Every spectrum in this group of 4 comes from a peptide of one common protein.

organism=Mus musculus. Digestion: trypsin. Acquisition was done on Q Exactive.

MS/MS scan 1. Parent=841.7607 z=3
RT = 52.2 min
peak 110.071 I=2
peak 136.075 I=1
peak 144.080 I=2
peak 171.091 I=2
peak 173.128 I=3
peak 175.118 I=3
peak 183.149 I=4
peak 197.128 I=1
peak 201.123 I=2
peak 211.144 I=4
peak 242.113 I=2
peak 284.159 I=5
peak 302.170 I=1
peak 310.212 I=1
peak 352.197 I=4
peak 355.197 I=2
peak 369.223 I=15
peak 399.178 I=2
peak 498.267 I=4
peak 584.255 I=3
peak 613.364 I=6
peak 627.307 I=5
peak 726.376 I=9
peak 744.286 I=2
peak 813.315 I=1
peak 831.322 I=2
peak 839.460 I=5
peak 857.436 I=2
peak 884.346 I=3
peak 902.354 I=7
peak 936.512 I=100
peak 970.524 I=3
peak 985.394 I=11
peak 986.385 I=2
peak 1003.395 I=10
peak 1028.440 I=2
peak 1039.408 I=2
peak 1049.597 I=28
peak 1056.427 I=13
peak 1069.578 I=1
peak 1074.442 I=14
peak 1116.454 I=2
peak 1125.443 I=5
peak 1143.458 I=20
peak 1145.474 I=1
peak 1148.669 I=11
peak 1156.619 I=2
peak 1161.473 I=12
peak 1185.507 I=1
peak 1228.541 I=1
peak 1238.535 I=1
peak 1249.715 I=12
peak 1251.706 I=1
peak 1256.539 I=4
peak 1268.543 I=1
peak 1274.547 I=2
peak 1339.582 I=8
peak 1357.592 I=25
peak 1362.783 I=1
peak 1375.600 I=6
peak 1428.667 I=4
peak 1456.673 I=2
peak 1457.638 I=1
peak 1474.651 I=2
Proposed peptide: NFHGQC[Carbamidomethyl]SATASLTVLPLVEEPPR 0.99
Peaks accounted for: imm H at 110.071; SL-CO internal at 173.128; y1 at 175.118; LP-CO internal at 183.149; SL internal at 201.123; LP internal at 211.144; SLT-H2O internal at 284.159; SLT internal at 302.170; VLP internal at 310.212; y3-NH3 at 352.197; y3 at 369.223; b3 at 399.178; y4 at 498.267; b5 at 584.255; y5 at 627.307; y6 at 726.376; b6 at 744.286; b7-H2O at 813.315; b7 at 831.322; y7 at 839.460; b8-H2O at 884.346; b8 at 902.354; y8 at 936.512; b9-H2O at 985.394; b9-NH3 at 986.385; b9 at 1003.395; y9 at 1049.597; b10-H2O at 1056.427; b10 at 1074.442; b11-H2O at 1143.458; y10 at 1148.669; b11 at 1161.473; y11 at 1249.715; b12-H2O at 1256.539; b12 at 1274.547; b13-H2O at 1357.592; y12 at 1362.783; b13 at 1375.600; b14-H2O at 1456.673; b14-NH3 at 1457.638; b14 at 1474.651

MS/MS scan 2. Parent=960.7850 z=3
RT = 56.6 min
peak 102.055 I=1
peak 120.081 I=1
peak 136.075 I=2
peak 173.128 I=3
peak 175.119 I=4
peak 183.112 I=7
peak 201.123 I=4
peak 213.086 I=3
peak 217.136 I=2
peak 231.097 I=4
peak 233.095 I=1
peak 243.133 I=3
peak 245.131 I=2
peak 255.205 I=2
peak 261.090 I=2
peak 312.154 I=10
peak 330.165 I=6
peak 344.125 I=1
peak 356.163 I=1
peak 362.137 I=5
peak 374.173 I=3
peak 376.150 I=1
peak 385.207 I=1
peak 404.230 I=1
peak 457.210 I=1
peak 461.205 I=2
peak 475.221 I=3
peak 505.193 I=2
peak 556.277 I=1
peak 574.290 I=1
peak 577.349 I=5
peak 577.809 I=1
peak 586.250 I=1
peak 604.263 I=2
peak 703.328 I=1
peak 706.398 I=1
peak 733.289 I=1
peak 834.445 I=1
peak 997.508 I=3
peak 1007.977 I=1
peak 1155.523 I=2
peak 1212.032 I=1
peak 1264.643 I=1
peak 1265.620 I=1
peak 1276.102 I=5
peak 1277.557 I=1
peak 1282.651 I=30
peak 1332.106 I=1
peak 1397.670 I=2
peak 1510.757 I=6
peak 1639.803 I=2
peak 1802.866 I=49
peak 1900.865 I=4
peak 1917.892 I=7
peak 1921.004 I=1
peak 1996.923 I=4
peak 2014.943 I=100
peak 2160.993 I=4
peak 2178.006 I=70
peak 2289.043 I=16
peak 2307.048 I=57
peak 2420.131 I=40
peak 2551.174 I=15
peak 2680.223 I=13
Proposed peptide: VTEMLEYPDYELDERYQEGVFVR 0.99
Peaks accounted for: imm E at 102.055; imm F at 120.081; imm Y at 136.075; a2 at 173.128; y1 at 175.119; b2-H2O at 183.112; b2 at 201.123; PD internal at 213.086; ML-CO internal at 217.136; TE internal at 231.097; EM-CO internal at 233.095; LE internal at 243.133; ML internal at 245.131; EM internal at 261.090; b3-H2O at 312.154; b3 at 330.165; TEM-H2O internal at 344.125; EML-H2O internal at 356.163; TEM internal at 362.137; EML internal at 374.173; YPD internal at 376.150; y3-NH3 at 404.230; b4 at 461.205; TEML internal at 475.221; EYPD internal at 505.193; b5-H2O at 556.277; b5 at 574.290; y5 at 577.349; b6 at 703.328; y7 at 834.445; y8 at 997.508; y16^2 at 1007.977; y10-H2O at 1264.643; y10-NH3 at 1265.620; y20^2 at 1276.102; y10 at 1282.651; y21-NH3^2 at 1332.106; y11 at 1397.670; y12 at 1510.757; y13 at 1639.803; y14 at 1802.866; y15-NH3 at 1900.865; y15 at 1917.892; y16-H2O at 1996.923; y16 at 2014.943; y17-NH3 at 2160.993; y17 at 2178.006; y18-H2O at 2289.043; y18 at 2307.048; y19 at 2420.131; y20 at 2551.174; y21 at 2680.223

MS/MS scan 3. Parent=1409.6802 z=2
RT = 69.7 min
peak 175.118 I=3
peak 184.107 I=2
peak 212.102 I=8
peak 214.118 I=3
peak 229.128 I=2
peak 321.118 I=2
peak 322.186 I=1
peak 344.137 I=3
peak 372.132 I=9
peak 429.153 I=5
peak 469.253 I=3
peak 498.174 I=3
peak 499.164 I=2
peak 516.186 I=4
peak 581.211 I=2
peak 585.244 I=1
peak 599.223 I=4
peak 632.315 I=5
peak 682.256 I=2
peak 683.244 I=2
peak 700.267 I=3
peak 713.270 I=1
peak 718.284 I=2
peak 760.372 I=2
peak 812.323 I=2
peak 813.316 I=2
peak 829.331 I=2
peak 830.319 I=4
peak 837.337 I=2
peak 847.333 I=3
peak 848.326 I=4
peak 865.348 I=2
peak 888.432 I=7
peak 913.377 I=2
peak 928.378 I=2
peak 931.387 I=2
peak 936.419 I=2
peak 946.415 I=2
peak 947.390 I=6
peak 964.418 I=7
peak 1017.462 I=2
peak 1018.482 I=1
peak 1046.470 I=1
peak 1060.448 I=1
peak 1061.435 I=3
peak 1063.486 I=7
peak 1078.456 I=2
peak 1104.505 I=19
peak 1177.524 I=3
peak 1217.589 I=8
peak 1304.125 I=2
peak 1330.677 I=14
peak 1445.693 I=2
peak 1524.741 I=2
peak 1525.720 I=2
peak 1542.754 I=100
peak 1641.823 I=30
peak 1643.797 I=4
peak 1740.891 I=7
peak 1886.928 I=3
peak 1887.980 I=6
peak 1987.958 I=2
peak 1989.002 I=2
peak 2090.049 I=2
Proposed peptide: VNPNC[Carbamidomethyl]GSTTFVVPDLISEQQYFFR 0.99
Peaks accounted for: y1 at 175.118; NP-CO internal at 184.107; NP internal at 212.102; b2 at 214.118; y2 at 322.186; PNC[Carbamidomethyl] internal at 372.132; PNC[Carbamidomethyl]G internal at 429.153; y3 at 469.253; PNC[Carbamidomethyl]GS internal at 516.186; b5 at 585.244; y4 at 632.315; y5 at 760.372; b8-H2O at 812.323; b8-NH3 at 813.316; y6 at 888.432; b9-H2O at 913.377; b9 at 931.387; y7 at 1017.462; b10-H2O at 1060.448; b10-NH3 at 1061.435; b10 at 1078.456; y8 at 1104.505; b11 at 1177.524; y9 at 1217.589; y10 at 1330.677; y11 at 1445.693; y12-H2O at 1524.741; y12-NH3 at 1525.720; y12 at 1542.754; y13 at 1641.823; y14 at 1740.891; y16 at 1989.002; y17 at 2090.049

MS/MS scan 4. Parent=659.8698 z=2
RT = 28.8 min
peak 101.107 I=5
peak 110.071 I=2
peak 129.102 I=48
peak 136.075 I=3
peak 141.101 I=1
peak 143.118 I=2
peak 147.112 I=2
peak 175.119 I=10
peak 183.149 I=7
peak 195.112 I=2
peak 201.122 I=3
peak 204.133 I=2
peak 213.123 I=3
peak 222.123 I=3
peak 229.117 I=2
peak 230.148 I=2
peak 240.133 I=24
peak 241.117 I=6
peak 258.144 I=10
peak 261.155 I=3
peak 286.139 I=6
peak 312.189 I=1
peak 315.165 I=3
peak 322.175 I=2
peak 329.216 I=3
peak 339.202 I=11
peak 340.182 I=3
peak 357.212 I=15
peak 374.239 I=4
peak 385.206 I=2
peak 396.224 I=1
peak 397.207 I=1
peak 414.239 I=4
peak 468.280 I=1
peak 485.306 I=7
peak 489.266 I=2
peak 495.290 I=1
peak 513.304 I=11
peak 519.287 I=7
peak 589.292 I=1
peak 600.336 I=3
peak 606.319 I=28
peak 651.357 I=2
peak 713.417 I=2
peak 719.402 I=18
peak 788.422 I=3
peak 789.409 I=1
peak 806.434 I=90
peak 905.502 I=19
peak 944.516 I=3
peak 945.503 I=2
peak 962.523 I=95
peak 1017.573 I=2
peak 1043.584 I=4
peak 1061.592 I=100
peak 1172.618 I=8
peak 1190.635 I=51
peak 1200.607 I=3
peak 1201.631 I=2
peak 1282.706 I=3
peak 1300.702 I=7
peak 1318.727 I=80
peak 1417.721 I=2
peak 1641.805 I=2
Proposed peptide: KEVGVSISGSTVR 0.99
Peaks accounted for: a1 at 101.107; y1 at 175.119; SI internal at 201.122; EV internal at 229.117; a2 at 230.148; b2-H2O at 240.133; b2-NH3 at 241.117; b2 at 258.144; EVG internal at 286.139; a3 at 329.216; b3-H2O at 339.202; b3-NH3 at 340.182; b3 at 357.212; EVGV internal at 385.206; b4-H2O at 396.224; b4-NH3 at 397.207; a5 at 485.306; b5-H2O at 495.290; b5 at 513.304; y5 at 519.287; y6-NH3 at 589.292; b6 at 600.336; y6 at 606.319; precursor-NH3^2 at 651.357; b7 at 713.417; y7 at 719.402; y8-H2O at 788.422; y8-NH3 at 789.409; y8 at 806.434; y9 at 905.502; y10-NH3 at 945.503; y10 at 962.523; y11-H2O at 1043.584; y11 at 1061.592; y12-H2O at 1172.618; y12 at 1190.635; precursor at 1318.727

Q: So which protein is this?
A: Titin (Ttn, A2ASS6).